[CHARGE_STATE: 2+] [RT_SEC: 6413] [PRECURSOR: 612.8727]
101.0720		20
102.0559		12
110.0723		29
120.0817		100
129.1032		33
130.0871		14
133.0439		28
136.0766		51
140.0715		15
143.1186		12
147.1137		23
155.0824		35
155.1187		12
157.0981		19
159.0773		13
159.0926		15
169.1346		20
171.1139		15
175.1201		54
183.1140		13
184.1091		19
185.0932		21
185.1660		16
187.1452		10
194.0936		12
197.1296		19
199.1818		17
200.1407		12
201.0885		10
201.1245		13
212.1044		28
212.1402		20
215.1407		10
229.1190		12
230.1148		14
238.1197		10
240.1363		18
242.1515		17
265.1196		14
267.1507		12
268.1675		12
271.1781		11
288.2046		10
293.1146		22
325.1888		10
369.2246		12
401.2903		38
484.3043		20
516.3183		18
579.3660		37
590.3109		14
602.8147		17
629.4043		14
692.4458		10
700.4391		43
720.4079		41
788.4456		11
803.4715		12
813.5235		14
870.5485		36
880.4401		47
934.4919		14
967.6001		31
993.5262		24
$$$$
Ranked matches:
* VGTPGIAIDLIR (confidence 0.99)
Chemical formula: C55H97N15O16
Precursor mass error: +5.8 ppm
Protein: ATP-dependent RNA helicase DBP5 (DBP5, Q5AJD0)
Residues: 271-282
Order taken from the database: V1-G2
Labelled peaks: {"a2": 129.10, "b2": 157.10, "y1": 175.12, "b3-H2O": 240.14, "internal GIA": 242.15, "internal PGI": 268.17, "y2-NH3": 271.18, "y2": 288.20, "y3": 401.29, "y9^2": 484.30, "y4": 516.32, "y5": 629.40, "y6": 700.44, "y7": 813.52, "y8": 870.55, "y9": 967.60}

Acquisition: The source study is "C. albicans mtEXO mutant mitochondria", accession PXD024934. The sample derives from Candida albicans. Cleaved with trypsin. MS/MS on LTQ Orbitrap Elite, fragmentation by HCD.